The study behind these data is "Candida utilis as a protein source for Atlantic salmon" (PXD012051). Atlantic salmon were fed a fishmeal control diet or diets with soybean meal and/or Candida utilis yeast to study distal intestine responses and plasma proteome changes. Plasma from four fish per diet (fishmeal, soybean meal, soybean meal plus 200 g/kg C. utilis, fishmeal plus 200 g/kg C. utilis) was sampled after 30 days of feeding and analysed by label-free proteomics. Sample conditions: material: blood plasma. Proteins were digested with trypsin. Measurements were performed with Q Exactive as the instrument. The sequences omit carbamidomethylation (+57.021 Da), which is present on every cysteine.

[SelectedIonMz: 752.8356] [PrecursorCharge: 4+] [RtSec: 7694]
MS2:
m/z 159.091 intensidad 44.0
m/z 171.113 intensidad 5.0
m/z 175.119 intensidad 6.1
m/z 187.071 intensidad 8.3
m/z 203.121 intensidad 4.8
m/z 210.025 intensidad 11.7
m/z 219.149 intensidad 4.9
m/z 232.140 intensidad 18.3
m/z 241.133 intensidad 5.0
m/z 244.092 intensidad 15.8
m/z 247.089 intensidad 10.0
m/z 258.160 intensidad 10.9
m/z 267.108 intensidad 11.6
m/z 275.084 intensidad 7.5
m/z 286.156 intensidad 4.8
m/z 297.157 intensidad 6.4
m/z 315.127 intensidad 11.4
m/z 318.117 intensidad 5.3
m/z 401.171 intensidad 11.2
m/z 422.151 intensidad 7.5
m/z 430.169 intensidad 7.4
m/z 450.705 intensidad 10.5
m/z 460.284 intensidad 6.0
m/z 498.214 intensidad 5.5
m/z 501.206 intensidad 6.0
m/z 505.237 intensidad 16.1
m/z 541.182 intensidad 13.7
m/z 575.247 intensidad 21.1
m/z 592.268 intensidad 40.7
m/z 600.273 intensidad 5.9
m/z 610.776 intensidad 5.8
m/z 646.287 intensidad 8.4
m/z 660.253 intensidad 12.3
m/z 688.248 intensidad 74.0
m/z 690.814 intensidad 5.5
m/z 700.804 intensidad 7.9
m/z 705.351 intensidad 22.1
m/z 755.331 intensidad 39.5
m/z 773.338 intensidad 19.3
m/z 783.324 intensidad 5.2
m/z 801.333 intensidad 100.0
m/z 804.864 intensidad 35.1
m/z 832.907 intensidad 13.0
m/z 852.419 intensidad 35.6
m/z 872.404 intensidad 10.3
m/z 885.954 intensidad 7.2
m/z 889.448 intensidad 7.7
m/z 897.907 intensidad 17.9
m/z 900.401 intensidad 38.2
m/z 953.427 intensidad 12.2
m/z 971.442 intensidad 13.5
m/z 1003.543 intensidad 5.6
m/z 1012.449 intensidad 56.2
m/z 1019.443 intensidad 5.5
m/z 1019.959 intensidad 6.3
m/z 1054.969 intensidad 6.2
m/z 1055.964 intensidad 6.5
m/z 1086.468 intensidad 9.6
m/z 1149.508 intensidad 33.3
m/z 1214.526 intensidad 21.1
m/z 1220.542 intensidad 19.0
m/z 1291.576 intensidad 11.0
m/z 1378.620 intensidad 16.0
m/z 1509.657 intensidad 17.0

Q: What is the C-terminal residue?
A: R = arginine.

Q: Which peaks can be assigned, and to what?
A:
y1 +R 175.12
y2 +G 232.14
y5 +GSE 505.24
y6 +S 592.27
y7 +L 705.35
y8 +F 852.42
y9 +C 1012.45
y10 +H 1149.51
y11 +A 1220.54
y11++ 610.78
y12 +A 1291.58
y13 +S 1378.62
y14 +M 1509.66
y14++ 755.33
y15++ +V 804.86
y16++ +W 897.91
y18++ +DQ 1019.44
y19++ +A 1054.97
b2 +HE 267.11
b5 +CGG 541.18
b6 +F 688.25
b7 +L 801.33
b7++ 401.17
b8 +V 900.40
b8++ 450.71
b9 +A 971.44
b10 +D 1086.47
b11 +Q 1214.53
b12++ +W 700.80
y9-NH3++ 498.21
b7-H2O 783.32
b9-H2O 953.43
a6 660.25
a7 773.34
a8 872.40
internal VA 171.11
internal AD 187.07
internal DQ 244.09
internal WV-CO 258.16
internal WV 286.16
internal ADQ 315.13
internal CGGF 422.15
internal DQW 430.17
internal ADQW 501.21
imm(W) 159.09

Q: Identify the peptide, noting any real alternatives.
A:
- HECGGFLVADQWVMSAAHCFLSGSEGR - 0.99

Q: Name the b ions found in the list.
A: b2, b5, b6, b7, b8, b9, b10, b11 and b12.